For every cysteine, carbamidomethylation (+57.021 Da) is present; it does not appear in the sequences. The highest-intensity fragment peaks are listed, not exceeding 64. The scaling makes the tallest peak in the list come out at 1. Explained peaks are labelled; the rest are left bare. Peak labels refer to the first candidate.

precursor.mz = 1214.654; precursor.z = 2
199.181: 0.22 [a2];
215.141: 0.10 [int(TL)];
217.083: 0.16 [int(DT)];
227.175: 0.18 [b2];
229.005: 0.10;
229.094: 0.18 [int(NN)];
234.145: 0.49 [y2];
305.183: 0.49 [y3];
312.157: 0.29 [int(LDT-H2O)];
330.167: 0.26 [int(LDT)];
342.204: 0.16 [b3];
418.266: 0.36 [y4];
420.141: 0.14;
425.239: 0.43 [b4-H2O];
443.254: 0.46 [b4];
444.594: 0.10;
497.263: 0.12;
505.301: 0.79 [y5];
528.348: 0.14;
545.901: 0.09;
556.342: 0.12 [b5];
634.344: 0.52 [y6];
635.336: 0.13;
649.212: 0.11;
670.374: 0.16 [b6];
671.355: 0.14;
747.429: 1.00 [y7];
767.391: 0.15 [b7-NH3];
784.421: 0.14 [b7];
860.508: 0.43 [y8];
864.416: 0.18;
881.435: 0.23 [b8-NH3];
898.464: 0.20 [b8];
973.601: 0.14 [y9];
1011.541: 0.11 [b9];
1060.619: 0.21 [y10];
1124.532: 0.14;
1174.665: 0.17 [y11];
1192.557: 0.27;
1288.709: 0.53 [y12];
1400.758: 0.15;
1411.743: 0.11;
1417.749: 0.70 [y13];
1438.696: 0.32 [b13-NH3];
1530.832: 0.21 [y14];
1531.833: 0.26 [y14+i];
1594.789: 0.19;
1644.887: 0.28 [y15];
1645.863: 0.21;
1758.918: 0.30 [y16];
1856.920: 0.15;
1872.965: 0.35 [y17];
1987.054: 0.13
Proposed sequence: ILDTLNNNLENNSLILESIASK, firm
Mods: none
Cleavages seen: 19 of 21
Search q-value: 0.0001
Observed mass: 2427.293 Da

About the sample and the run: Sample conditions: organism: Plasmodium falciparum; strain: NF54; extract: streptavidin pull-down of biotinylated proteins; method: nanoLC-MS/MS Orbitrap Exploris 480 DDA positive mode. Peptides were produced with trypsin as the protease. These are HCD spectra.